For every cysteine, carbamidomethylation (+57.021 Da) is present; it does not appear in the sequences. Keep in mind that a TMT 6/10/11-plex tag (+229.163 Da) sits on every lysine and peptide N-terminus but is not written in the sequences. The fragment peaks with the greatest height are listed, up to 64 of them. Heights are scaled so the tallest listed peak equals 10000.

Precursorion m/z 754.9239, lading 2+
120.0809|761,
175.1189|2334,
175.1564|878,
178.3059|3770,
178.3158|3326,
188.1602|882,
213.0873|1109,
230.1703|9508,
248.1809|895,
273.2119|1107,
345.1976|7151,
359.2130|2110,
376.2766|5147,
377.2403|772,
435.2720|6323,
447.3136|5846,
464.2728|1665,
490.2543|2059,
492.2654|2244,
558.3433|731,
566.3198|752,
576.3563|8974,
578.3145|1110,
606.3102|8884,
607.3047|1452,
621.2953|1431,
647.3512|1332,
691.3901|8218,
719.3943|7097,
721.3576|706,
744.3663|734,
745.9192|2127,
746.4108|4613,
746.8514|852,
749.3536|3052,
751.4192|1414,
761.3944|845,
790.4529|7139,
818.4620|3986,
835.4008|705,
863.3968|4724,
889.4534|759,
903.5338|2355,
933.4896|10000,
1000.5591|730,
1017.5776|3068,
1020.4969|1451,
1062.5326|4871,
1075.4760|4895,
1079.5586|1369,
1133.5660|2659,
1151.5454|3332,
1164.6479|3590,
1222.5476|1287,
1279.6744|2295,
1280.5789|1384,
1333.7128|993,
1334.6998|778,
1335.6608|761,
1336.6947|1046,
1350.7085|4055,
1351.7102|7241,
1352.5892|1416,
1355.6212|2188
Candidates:
* DFNIVDEAK (prob. 99%)
Modified residues: only the fixed ones; Calculated monoisotopic mass: 1507.8288 Da; Precursor mass error: +2.9 ppm; Share of listed intensity explained: 59%; Backbone bonds with an ion: 8 of 8; Neutral mass: 1507.833 Da
Fragment ions: 933.4896 is b6, 230.1703 is tag ion, 576.3563 is y3, 606.3102 is b3, 691.3901 is y4, 345.1976 is b1, 790.4529 is y5, 719.3943 is b4, 447.3136 is y2, 376.2766 is y1, 1062.5326 is b7, 746.4108 is p-17^2+, 818.4620 is b5, 1164.6479 is y8, 1017.5776 is y7, 1133.5660 is b8, 903.5338 is y6, 492.2654 is b2, 745.9192 is p-18^2+, 464.2728 is a2, 578.3145 is a3, 120.0809 is F immonium, 558.3433 is y3-18, 1000.5591 is y7-17
Probably mixed in: EMMQNPDFLR, charge 2, m/z 755.37; its peaks: 175.1189 is y1, 435.2720 is y3, 490.2543 is b2, 621.2953 is b3, 647.3512 is y5, 749.3536 is b4, 761.3944 is y6, 863.3968 is b5, 889.4534 is y7, 1020.4969 is y8, 1075.4760 is b7, 1222.5476 is b8

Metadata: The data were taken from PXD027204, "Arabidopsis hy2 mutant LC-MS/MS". The sample comes from Arabidopsis thaliana. Experimental condition: strain: Col-4; material: seedlings; genotype: wild type; medium: half-strength Murashige and Skoog, 1% sucrose, agar; fraction: 5. The digesting enzyme was trypsin. The instrument was Orbitrap Fusion Lumos, and the fragmentation method was HCD.